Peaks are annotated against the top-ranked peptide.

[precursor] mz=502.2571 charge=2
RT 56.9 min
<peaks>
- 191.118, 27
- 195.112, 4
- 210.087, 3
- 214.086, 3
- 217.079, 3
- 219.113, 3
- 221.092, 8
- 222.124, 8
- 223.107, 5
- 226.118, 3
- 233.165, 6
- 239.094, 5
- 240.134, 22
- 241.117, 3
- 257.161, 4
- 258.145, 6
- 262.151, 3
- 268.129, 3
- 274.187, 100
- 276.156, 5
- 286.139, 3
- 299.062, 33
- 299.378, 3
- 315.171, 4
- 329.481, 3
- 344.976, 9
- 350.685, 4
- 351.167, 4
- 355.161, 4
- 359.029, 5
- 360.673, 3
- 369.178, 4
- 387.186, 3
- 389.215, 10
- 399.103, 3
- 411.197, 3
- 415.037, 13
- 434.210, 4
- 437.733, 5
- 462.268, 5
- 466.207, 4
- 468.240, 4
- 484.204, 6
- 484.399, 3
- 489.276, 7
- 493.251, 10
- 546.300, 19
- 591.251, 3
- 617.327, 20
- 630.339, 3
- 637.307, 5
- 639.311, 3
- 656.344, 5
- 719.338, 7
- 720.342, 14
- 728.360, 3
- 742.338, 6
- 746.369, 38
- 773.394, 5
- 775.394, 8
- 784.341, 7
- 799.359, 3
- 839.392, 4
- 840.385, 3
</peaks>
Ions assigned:
274.19,y2 +VR
389.22,y3 +D
617.33,y5 +DL
746.37,y6 +E
437.73,y7(2+) +K
258.15,b2 +EK
387.19,b3 +E
257.16,y2-NH3
728.36,y6-H2O
240.13,b2-H2O
241.12,b2-NH3
369.18,b3-H2O
484.20,b4-H2O
493.25,precursor-H2O(2+)
Match: EKEDLDVR
Confidence in the match: high
Alternatives: -
Modifications: none
Elemental formula: C41H70N12O17
Calculated monoisotopic mass: 1002.4982 Da
Matched intensity: 44%
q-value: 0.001
Protein: Translation initiation factor IF-2 (infB, Q8KFT1)
Organism: Chlorobaculum tepidum
Residues the ladder does not order: D4-L5, V7-R8

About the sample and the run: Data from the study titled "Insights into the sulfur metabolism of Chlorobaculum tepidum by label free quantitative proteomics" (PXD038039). The sample comes from Chlorobaculum tepidum TLS. Experimental condition: material: whole cell lysate; time: 40 hours post incubation. Cleaved with trypsin. The spectra were recorded with HCD fragmentation.